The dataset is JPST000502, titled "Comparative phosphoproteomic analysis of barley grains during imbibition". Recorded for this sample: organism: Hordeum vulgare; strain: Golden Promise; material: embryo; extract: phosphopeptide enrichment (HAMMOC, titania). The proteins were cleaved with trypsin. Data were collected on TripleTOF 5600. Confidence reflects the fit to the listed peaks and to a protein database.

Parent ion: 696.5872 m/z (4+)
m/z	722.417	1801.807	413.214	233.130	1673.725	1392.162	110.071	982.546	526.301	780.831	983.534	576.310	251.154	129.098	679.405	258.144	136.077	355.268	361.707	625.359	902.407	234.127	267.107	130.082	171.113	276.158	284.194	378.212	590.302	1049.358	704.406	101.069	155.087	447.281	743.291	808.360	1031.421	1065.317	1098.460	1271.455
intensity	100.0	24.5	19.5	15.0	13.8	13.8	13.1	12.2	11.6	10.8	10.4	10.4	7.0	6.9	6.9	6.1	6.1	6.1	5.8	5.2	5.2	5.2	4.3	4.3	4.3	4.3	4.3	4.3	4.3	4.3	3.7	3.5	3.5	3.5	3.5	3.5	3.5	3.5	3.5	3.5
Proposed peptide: LGLVEC(gsh)M(ox)NHELLQPYPVLHEK
Assignment confidence: 0.75
Other possibilities: other - 0.25
Observed mass: 2782.320 Da
Ion assignments: 110.071 = Imm-H; 136.077 = Imm-Y; 171.113 = b2; 258.144 = y2-H2O; 267.107 = int. HE; 276.158 = y2; 284.194 = b3; 361.707 = y6^2+; 413.214 = y3; 526.301 = y4; 625.359 = y5; 704.406 = y6-H2O; 722.417 = y6; 780.831 = b11^2+; 982.546 = y8; 1392.162 = precursor^2+; 1673.725 = b12; 1801.807 = b13